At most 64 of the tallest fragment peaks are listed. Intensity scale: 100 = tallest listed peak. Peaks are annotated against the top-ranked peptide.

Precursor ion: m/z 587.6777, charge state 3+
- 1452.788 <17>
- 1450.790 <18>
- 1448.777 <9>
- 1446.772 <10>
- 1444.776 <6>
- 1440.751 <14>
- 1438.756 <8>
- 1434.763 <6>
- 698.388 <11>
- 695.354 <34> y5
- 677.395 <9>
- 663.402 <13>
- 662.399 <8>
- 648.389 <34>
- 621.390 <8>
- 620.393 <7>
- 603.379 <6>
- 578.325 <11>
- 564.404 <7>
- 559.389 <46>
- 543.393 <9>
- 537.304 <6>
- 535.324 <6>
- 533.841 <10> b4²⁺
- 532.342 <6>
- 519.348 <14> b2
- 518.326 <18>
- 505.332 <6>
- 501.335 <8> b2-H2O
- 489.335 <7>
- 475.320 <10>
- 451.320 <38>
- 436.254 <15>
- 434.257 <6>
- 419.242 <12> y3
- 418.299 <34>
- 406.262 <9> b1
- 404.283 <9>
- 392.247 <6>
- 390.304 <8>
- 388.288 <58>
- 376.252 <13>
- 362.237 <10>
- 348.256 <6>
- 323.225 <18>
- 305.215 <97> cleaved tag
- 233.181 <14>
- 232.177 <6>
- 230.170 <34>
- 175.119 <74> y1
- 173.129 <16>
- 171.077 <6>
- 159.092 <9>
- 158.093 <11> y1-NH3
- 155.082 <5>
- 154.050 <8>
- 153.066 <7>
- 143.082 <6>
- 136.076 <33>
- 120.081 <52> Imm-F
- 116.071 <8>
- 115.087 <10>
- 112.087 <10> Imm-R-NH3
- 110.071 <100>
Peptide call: [TMTpro]-TLK[TMTpro]DFEMIR (almost certain, 99%)
Mods: a TMTpro tag on the N-terminus and a TMTpro tag on K3
Theoretical neutral mass: 1760.0152 Da
Mass error: -2.2 ppm
Explained intensity: 29%
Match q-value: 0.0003
Protein match: Mitochondrial intermediate peptidase (MIPEP, Q99797)
Stretches of unproven order: K3-D4, F5-E6, M7-I8

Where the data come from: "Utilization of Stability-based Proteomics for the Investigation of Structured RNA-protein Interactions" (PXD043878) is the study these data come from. Material from Homo sapiens was analysed. Recorded for this sample: strain: LNCaP; material: nuclear lysate. Proteolytic enzyme: trypsin. Spectra were recorded on Orbitrap Exploris 480 using HCD fragmentation.